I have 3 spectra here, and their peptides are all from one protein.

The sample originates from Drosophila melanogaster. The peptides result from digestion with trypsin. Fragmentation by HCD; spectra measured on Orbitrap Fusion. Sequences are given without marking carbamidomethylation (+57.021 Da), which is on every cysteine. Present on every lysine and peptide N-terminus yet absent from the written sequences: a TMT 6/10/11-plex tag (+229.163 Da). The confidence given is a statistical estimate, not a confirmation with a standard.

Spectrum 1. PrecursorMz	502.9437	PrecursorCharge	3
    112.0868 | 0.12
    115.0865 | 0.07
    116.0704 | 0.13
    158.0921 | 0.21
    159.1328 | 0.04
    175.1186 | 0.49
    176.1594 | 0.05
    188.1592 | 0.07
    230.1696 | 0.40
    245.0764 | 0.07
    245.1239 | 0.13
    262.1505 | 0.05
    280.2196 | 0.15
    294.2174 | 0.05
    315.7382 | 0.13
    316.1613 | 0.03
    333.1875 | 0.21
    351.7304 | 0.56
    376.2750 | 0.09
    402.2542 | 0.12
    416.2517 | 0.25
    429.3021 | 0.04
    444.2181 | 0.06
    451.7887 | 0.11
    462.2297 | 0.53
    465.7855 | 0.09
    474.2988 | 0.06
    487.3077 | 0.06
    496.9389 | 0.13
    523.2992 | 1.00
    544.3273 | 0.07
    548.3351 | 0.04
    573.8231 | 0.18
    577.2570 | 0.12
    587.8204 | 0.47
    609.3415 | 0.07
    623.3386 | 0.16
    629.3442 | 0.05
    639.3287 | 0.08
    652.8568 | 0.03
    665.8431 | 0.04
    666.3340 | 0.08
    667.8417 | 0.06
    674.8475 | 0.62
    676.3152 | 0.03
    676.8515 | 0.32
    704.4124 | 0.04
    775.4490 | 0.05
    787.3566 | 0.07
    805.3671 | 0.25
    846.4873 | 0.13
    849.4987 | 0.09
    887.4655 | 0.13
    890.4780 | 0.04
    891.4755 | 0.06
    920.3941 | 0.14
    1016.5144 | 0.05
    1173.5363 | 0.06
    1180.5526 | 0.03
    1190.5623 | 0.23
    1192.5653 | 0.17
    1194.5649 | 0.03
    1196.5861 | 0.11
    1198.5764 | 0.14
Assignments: 175.1186: y1 +R; 262.1505: y2 +S; 333.1875: y3 +A; 462.2297: y4 +E; 577.2570: y5 +D; 805.3671: y7 +EV; 920.3941: y8 +D; 294.2174: b1^2 +K; 351.7304: b2^2 +D; 416.2517: b3^2 +E; 465.7855: b4^2 +V; 523.2992: b5^2 +D; 587.8204: b6^2 +E; 623.3386: b7^2 +A; 158.0921: y1-NH3; 245.1239: y2-NH3; 316.1613: y3-NH3; 444.2181: y4-H2O; 787.3566: y7-H2O; 496.9389: precursor-H2O^3; 245.0764: internal-DE; 112.0868: Imm-R-NH3; 230.1696: whole tag
Candidate peptides: {"KDEVDEASR": "confident"}

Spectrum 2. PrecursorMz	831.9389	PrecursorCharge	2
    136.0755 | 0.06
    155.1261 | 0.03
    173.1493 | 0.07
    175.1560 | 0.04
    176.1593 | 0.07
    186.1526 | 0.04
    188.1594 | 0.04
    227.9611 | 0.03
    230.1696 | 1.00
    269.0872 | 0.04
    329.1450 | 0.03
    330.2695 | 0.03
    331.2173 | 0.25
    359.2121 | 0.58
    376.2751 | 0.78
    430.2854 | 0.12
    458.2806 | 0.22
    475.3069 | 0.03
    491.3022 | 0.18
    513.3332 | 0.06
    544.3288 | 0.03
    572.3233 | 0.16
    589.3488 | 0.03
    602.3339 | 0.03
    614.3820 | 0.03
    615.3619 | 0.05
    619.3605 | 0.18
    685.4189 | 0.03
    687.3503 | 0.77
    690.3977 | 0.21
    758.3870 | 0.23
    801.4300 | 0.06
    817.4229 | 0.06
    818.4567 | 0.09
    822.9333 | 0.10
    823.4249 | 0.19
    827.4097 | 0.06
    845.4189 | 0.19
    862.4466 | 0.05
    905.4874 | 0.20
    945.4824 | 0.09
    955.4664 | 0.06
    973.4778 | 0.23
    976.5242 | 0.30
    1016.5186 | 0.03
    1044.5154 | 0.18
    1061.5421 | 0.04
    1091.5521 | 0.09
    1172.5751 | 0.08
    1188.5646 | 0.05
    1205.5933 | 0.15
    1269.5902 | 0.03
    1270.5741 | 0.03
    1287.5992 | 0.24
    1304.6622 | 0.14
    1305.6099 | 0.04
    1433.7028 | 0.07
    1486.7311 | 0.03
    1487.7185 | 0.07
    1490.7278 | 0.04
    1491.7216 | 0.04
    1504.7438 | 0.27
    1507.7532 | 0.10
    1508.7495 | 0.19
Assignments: 376.2751: y1 +K; 491.3022: y2 +D; 619.3605: y3 +Q; 690.3977: y4 +A; 818.4567: y5 +Q; 905.4874: y6 +S; 976.5242: y7 +A; 1091.5521: y8 +D; 1205.5933: y9 +N; 1304.6622: y10 +V; 359.2121: b1 +E; 458.2806: b2 +V; 572.3233: b3 +N; 687.3503: b4 +D; 758.3870: b5 +A; 845.4189: b6 +S; 973.4778: b7 +Q; 1044.5154: b8 +A; 1172.5751: b9 +Q; 1287.5992: b10 +D; 602.3339: y3-NH3; 801.4300: y5-NH3; 1188.5646: y9-NH3; 827.4097: b6-H2O; 955.4664: b7-H2O; 1269.5902: b10-H2O; 1270.5741: b10-NH3; 331.2173: a1; 430.2854: a2; 544.3288: a3; 817.4229: a6; 945.4824: a7; 1016.5186: a8; 822.9333: precursor-H2O^2; 823.4249: precursor-NH3^2; 329.1450: internal-VND; 230.1696: whole tag
Candidate peptides: {"EVNDASQAQDK": "confident"}

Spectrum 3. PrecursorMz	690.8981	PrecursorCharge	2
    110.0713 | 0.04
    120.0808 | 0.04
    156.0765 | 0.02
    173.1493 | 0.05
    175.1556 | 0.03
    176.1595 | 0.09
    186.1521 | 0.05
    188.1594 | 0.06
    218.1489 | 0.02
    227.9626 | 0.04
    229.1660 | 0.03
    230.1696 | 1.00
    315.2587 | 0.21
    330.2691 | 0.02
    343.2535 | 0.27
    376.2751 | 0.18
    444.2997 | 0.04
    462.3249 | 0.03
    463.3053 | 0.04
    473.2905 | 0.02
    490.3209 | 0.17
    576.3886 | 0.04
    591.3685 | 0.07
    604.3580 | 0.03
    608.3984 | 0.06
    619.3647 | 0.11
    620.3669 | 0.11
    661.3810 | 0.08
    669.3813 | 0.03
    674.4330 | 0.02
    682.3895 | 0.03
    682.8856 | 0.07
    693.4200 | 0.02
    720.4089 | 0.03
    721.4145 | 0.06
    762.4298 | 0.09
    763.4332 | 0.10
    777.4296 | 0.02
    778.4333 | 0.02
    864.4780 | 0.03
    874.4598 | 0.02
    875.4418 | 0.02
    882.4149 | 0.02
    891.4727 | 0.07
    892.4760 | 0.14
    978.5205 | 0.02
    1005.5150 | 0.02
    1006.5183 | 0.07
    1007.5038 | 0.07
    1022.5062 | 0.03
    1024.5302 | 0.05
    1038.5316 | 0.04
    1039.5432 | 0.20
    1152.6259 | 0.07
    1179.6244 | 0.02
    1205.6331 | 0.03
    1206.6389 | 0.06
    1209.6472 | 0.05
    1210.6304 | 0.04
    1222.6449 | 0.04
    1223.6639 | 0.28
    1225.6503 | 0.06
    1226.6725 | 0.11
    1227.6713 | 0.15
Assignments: 376.2751: y1 +K; 604.3580: y3 +NN; 661.3810: y4 +G; 762.4298: y5 +T; 1038.5316: y7 +FE; 343.2535: b1 +L; 490.3209: b2 +F; 619.3647: b3 +E; 720.4089: b4 +T; 777.4296: b5 +G; 891.4727: b6 +N; 1005.5150: b7 +N; 473.2905: y2-NH3; 315.2587: a1; 462.3249: a2; 591.3685: a3; 682.3895: precursor-NH3^2; 120.0808: Imm-F; 230.1696: whole tag; 778.4333: b5+i
Candidate peptides: {"LFETGNNK": "confident"}

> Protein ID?
Anillin (scra, Q9V4P1).

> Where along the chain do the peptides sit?
KDEVDEASR (254-262), LFETGNNK (390-397), EVNDASQAQDK (843-853).

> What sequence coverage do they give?
They account for 28 of the protein's 1239 residues (2%).